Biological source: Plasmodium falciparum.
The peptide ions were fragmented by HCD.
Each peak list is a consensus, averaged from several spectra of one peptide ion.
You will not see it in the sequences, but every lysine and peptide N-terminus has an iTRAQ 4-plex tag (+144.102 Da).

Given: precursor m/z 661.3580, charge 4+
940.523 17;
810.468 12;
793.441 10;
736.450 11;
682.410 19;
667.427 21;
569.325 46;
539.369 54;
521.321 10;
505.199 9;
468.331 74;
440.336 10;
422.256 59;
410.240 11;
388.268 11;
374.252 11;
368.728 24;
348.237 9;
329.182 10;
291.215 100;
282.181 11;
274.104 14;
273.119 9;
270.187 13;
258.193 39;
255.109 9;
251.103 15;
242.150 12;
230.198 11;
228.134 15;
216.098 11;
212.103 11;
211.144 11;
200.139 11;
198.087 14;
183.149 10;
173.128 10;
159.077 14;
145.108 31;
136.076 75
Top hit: LPLAQSADYGTNLQTVQLFM(ox)K (0.90)
Modifications: oxidation on M20 | Elemental formula: C113[13C]6H192N28[15N]2O35S | Bonds covered: 6 of 20
Explained peaks: 291.215: y1+ | 258.193: b1+ | 468.331: b3+ | 539.369: b4+ | 667.427: b5+ | 940.523: b8+ | 374.252: y2-CH4SO+ | 521.321: y3-CH4SO+ | 736.450: b6-H2O+ | 230.198: a1+ | 440.336: a3+ | 159.077: int SA | 183.149: int PL-CO | 198.087: int QS-H2O | 200.139: int NL-CO | 211.144: int PL | 216.098: int QS | 228.134: int NL | 242.150: int LQ | 255.109: int GTN-H2O | 273.119: int GTN | 274.104: int SAD | 282.181: int PLA | 329.182: int TNL | 410.240: int PLAQ | 136.076: imm Y | 145.108: tag ion